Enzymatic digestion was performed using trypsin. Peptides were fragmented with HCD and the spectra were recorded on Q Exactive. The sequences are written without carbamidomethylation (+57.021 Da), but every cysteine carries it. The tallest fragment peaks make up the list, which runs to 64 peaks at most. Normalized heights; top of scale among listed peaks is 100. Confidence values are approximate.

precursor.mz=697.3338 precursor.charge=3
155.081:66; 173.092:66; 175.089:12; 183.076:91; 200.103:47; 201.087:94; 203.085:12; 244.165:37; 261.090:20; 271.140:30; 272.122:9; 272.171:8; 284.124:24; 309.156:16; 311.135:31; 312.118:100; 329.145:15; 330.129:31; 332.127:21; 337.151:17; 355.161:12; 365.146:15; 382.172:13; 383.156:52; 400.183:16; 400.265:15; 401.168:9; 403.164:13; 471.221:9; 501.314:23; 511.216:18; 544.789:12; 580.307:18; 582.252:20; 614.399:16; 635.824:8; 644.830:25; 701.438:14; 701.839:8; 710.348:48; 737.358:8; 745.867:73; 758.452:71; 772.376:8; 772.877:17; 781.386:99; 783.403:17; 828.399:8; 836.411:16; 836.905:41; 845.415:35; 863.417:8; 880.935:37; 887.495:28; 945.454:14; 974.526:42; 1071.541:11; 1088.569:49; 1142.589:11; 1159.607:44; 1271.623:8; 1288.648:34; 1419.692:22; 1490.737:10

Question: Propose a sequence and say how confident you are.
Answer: EAEAQAAMEANSEGSLTRPK
Match confidence: 0.99
Competing matches: none close

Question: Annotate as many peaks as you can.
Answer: 244.165 = y2, 400.265 = y3, 501.314 = y4, 614.399 = y5, 758.452 = y7, 887.495 = y8, 974.526 = y9, 1088.569 = y10, 544.789 = y10++, 1159.607 = y11, 580.307 = y11++, 1288.648 = y12, 644.830 = y12++, 1419.692 = y13, 710.348 = y13++, 1490.737 = y14, 745.867 = y14++, 781.386 = y15++, 845.415 = y16++, 880.935 = y17++, 945.454 = y18++, 201.087 = b2, 330.129 = b3, 401.168 = b4, 1071.541 = y10-NH3, 1142.589 = y11-NH3, 1271.623 = y12-NH3, 635.824 = y12-H2O++, 701.839 = y13-NH3++, 737.358 = y14-NH3++, 772.376 = y15-H2O++, 772.877 = y15-NH3++, 836.411 = y16-H2O++, 836.905 = y16-NH3++, 183.076 = b2-H2O, 312.118 = b3-H2O, 383.156 = b4-H2O, 511.216 = b5-H2O, 582.252 = b6-H2O, 173.092 = a2, 175.089 = internal AM-CO, 200.103 = internal AQ, 203.085 = internal AM, 261.090 = internal ME, 271.140 = internal AQA, 272.122 = internal AEA, 311.135 = internal EAQ-H2O, 329.145 = internal EAQ, 332.127 = internal AME, 400.183 = internal AEAQ, 403.164 = internal AAME

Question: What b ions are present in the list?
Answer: b2, b3 and b4.

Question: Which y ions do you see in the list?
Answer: y2, y3, y4, y5, y7, y8, y9, y10, y11, y12, y13, y14, y15, y16, y17 and y18.

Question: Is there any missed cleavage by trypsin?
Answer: None.